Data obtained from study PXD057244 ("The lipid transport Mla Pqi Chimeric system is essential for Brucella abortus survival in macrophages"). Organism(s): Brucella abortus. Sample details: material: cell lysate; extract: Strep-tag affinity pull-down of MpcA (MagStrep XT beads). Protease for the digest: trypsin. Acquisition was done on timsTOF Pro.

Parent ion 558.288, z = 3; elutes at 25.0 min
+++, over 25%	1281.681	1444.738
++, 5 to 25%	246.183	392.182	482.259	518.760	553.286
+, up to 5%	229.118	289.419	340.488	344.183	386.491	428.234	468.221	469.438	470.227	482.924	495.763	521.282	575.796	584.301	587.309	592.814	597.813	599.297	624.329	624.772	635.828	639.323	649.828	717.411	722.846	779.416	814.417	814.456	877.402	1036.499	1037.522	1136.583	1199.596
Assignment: DLYPQQNPDKIDVK, almost certain
Molecular formula: C74H117N19O25
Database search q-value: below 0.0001
Residues the ladder does not order: Q5-N7, D9-D12, V13-K14
Fragment ions: {"y11": 1281.681, "y12": 1444.738, "b3": 392.182, "y2": 246.183, "b2": 229.118, "y7": 814.456, "y10^2+": 592.814, "y13^2+": 779.416, "y10-NH3^2+": 584.301, "y6": 717.411, "y3-NH3": 344.183, "internal PQQN": 468.221}